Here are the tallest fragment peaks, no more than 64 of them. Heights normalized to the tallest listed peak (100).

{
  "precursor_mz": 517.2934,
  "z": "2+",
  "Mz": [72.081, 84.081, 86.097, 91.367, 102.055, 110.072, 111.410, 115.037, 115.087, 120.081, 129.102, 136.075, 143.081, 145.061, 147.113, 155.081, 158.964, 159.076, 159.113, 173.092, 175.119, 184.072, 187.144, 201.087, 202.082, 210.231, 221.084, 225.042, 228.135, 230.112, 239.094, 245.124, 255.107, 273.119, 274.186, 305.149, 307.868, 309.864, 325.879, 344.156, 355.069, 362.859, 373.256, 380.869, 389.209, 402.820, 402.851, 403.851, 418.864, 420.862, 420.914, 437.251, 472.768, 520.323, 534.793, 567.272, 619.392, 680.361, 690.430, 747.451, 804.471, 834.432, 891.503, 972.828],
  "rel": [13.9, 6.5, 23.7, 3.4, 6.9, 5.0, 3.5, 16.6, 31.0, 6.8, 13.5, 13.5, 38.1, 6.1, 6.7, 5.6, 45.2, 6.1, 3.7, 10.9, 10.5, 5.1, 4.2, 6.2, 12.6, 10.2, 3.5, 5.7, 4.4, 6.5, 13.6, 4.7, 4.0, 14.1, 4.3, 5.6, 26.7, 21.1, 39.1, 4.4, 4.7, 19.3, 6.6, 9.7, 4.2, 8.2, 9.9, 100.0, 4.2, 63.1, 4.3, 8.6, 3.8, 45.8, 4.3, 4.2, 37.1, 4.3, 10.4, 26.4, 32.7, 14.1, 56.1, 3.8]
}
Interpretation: AASGGAVFVVR, probability 99%
Modifications: none; Calculated monoisotopic mass: 1032.5716 Da; Precursor mass error: +0.6 ppm; Matched intensity: 40%; Backbone bonds with an ion: 9 of 10; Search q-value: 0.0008; Protein match: ABC uptake transporter, substrate-binding protein (NVIE_024150, A0A060HND3); Protein's organism: Nitrososphaera viennensis; Measured neutral mass: 1032.572 Da; Specificity: one end was not made by the enzyme; Order not fixed by the main ion series: none
Fragment assignments: 175.119: y1, 274.186: y2, 373.256: y3, 520.323: y4, 619.392: y5, 690.430: y6, 747.451: y7, 804.471: y8, 891.503: y9, 143.081: b2, 230.112: b3, 344.156: b5, 437.251: y9-H2O²⁺, 472.768: y10-H2O²⁺, 115.087: a2, 184.072: int. SGG-H2O, 202.082: int. SGG, 228.135: int. GAV, 273.119: int. ASGG, 72.081: V immonium, 120.081: F immonium

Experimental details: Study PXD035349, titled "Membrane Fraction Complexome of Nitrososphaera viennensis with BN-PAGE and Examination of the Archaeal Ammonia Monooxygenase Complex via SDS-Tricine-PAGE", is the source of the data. Species: Nitrososphaera viennensis EN76. The sample: strain: EN76; material: membrane fraction; medium: freshwater medium with ammonium chloride and pyruvate; setting: continuous bioreactor culture; extract: n-dodecyl-beta-D-maltoside solubilised membrane proteins, gel bands. The protease here was trypsin. Source instrument: Q Exactive HF. Fragments with a clear isotope pattern were recalculated as singly charged ions.